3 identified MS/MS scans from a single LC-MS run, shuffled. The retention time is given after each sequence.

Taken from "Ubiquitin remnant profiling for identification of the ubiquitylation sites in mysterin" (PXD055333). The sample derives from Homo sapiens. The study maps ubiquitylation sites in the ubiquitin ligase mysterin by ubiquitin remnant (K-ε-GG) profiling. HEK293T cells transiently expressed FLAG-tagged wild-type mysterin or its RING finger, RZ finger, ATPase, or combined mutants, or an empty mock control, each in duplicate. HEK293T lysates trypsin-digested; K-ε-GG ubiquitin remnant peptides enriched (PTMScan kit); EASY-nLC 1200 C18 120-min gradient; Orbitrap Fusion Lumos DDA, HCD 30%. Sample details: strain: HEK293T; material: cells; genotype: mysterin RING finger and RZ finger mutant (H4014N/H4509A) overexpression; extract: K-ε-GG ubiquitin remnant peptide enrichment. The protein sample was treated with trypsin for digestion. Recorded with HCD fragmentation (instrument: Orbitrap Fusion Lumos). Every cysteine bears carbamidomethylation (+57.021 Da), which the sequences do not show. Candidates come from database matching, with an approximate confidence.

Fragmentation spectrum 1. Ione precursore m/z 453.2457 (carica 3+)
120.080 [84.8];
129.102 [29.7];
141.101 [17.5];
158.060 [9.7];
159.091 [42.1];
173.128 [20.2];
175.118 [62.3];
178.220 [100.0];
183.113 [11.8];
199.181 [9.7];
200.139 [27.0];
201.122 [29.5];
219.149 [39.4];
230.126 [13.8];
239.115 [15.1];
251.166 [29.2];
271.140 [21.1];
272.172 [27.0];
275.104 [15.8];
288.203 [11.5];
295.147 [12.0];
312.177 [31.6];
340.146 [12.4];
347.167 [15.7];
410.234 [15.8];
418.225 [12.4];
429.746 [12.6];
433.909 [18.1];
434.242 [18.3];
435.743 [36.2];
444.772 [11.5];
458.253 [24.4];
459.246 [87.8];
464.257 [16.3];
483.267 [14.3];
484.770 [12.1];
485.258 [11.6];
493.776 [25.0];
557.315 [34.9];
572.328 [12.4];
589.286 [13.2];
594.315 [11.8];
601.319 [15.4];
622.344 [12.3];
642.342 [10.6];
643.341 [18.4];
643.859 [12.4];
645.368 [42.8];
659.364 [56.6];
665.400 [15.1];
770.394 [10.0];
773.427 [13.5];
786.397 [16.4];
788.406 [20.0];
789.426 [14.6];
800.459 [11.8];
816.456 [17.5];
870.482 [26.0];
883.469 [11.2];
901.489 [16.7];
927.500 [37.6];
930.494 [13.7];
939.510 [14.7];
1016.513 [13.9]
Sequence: VK[GG]DLESLFHR [confident, 99%]
Fragment ions:
120.080 [84.8] [immonium F];
129.102 [29.7] [unassigned];
141.101 [17.5] [unassigned];
158.060 [9.7] [unassigned];
159.091 [42.1] [unassigned];
173.128 [20.2] [unassigned];
175.118 [62.3] [y1];
178.220 [100.0] [unassigned];
183.113 [11.8] [unassigned];
199.181 [9.7] [unassigned];
200.139 [27.0] [unassigned];
201.122 [29.5] [unassigned];
219.149 [39.4] [unassigned];
230.126 [13.8] [y3 2+];
239.115 [15.1] [unassigned];
251.166 [29.2] [unassigned];
271.140 [21.1] [unassigned];
272.172 [27.0] [unassigned];
275.104 [15.8] [unassigned];
288.203 [11.5] [unassigned];
295.147 [12.0] [unassigned];
312.177 [31.6] [y2];
340.146 [12.4] [unassigned];
347.167 [15.7] [unassigned];
410.234 [15.8] [unassigned];
418.225 [12.4] [unassigned];
429.746 [12.6] [unassigned];
433.909 [18.1] [unassigned];
434.242 [18.3] [unassigned];
435.743 [36.2] [unassigned];
444.772 [11.5] [unassigned];
458.253 [24.4] [unassigned];
459.246 [87.8] [y3];
464.257 [16.3] [unassigned];
483.267 [14.3] [unassigned];
484.770 [12.1] [unassigned];
485.258 [11.6] [unassigned];
493.776 [25.0] [unassigned];
557.315 [34.9] [unassigned];
572.328 [12.4] [y4];
589.286 [13.2] [unassigned];
594.315 [11.8] [unassigned];
601.319 [15.4] [unassigned];
622.344 [12.3] [unassigned];
642.342 [10.6] [unassigned];
643.341 [18.4] [unassigned];
643.859 [12.4] [unassigned];
645.368 [42.8] [unassigned];
659.364 [56.6] [y5];
665.400 [15.1] [unassigned];
770.394 [10.0] [y6-H2O];
773.427 [13.5] [unassigned];
786.397 [16.4] [b6];
788.406 [20.0] [y6];
789.426 [14.6] [unassigned];
800.459 [11.8] [unassigned];
816.456 [17.5] [unassigned];
870.482 [26.0] [unassigned];
883.469 [11.2] [y7-H2O];
901.489 [16.7] [y7];
927.500 [37.6] [unassigned];
930.494 [13.7] [unassigned];
939.510 [14.7] [unassigned];
1016.513 [13.9] [y8]
Elution time: 59.4 minutes

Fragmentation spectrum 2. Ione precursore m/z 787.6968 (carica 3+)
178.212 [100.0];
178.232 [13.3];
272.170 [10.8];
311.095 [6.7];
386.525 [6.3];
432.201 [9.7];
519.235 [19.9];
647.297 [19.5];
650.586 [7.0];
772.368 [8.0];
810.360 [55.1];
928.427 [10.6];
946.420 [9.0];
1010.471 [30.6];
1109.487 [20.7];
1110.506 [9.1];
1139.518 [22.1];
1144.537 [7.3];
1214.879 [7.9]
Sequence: K[GG]NSNVDSSYLESLYQSCPR [confident, 99%]
Fragment ions:
178.212 [100.0] [unassigned];
178.232 [13.3] [unassigned];
272.170 [10.8] [y2];
311.095 [6.7] [unassigned];
386.525 [6.3] [unassigned];
432.201 [9.7] [y3];
519.235 [19.9] [y4];
647.297 [19.5] [y5];
650.586 [7.0] [unassigned];
772.368 [8.0] [b6];
810.360 [55.1] [y6];
928.427 [10.6] [b8-H2O];
946.420 [9.0] [b8];
1010.471 [30.6] [y8];
1109.487 [20.7] [b9];
1110.506 [9.1] [unassigned];
1139.518 [22.1] [y9];
1144.537 [7.3] [unassigned];
1214.879 [7.9] [unassigned]
Elution time: 66.8 minutes

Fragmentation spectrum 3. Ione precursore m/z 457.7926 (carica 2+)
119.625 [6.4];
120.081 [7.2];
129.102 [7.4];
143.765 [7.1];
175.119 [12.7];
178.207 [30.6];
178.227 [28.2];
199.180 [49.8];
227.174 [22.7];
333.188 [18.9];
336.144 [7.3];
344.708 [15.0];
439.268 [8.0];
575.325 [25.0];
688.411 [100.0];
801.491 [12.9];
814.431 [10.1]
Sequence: IILK[GG]ASR [confident, 99%]
Fragment ions:
119.625 [6.4] [unassigned];
120.081 [7.2] [unassigned];
129.102 [7.4] [unassigned];
143.765 [7.1] [unassigned];
175.119 [12.7] [y1];
178.207 [30.6] [unassigned];
178.227 [28.2] [unassigned];
199.180 [49.8] [a2];
227.174 [22.7] [b2];
333.188 [18.9] [y3];
336.144 [7.3] [unassigned];
344.708 [15.0] [y5 2+];
439.268 [8.0] [unassigned];
575.325 [25.0] [y4];
688.411 [100.0] [y5];
801.491 [12.9] [y6];
814.431 [10.1] [unassigned]
Elution time: 37.5 minutes